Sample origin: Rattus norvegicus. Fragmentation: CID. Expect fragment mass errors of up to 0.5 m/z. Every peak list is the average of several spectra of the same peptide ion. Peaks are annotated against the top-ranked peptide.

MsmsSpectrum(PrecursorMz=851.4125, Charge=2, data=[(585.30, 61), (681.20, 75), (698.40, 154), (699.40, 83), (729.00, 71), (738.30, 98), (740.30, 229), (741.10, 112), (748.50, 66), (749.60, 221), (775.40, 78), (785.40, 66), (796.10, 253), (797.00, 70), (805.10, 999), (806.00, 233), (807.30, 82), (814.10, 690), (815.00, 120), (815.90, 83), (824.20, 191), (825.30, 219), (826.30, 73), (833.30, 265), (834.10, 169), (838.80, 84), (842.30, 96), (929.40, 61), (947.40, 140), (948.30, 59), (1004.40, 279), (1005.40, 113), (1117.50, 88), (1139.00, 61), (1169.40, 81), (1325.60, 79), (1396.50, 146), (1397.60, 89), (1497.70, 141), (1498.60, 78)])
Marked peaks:
585.30: b5
698.40: b6
699.40: b6 iso1
738.30: b7-17
805.10: b15-18(2+)
814.10: b15(2+)
825.30: b8-17
826.30: b8-17 iso1
929.40: y9-18
947.40: y9
948.30: y9 iso1
1004.40: y10
1005.40: y10 iso1
1117.50: y11
1325.60: b12
1497.70: b14
1498.60: b14 iso1
First choice: DLLNELGSPKEEATEG
Confidence in the match: 0.99
Monoisotopic mass: 1700.8105 Da
Explained intensity: 54%
Backbone bonds with an ion: 6 of 15
Order not fixed by the main ion series: D1-E5, S8-E12, A13-T14